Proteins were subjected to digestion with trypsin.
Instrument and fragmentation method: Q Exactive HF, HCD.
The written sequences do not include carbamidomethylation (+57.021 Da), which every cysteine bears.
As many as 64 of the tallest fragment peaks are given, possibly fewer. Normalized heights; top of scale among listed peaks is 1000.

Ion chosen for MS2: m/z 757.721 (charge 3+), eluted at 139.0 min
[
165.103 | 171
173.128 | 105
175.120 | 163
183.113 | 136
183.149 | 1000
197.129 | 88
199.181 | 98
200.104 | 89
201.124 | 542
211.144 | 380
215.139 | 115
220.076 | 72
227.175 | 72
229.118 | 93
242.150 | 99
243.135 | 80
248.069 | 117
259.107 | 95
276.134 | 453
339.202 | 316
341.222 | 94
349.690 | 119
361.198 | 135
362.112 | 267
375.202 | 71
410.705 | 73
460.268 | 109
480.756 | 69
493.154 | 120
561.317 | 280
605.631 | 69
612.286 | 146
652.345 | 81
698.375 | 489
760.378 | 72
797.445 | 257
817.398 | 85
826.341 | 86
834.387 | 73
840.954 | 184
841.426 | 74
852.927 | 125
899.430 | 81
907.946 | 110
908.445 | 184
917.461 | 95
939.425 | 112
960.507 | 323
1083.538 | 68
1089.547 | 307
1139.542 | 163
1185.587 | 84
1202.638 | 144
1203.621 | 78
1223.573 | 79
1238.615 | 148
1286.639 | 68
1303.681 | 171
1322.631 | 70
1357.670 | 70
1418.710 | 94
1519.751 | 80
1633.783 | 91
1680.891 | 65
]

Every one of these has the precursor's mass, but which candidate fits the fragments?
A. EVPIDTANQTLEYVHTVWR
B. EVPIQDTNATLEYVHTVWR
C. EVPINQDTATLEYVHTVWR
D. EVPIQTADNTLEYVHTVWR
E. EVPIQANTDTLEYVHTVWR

The answer is E, EVPIQANTDTLEYVHTVWR. The counts of b and y ions that match are 14 for A, 15 for B, 14 for C, 15 for D and 20 for E.

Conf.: 0.99
Fragment assignments: int PI-CO at 183.149, a2+ at 201.124, y5+ at 698.375, int PI at 211.144, y7+ at 960.507, int PIQ at 339.202, y8+ at 1089.547, y4+ at 561.317, y6+ at 797.445, y15-NH3++ at 908.445, y10+ at 1303.681, y1+ at 175.120, y9+ at 1202.638, y2+ at 361.198, y14++ at 852.927, y5++ at 349.690, int TL at 215.139, y15-H2O++ at 907.946, y3+ at 460.268, int IQ at 242.150, y11+ at 1418.710, b2+ at 229.118, y13+ at 1633.783, int QA at 200.104, int VP at 197.129, y13++ at 817.398, y10++ at 652.345, y12+ at 1519.751, int LE at 243.135, y12++ at 760.378, y7++ at 480.756, y10-NH3+ at 1286.639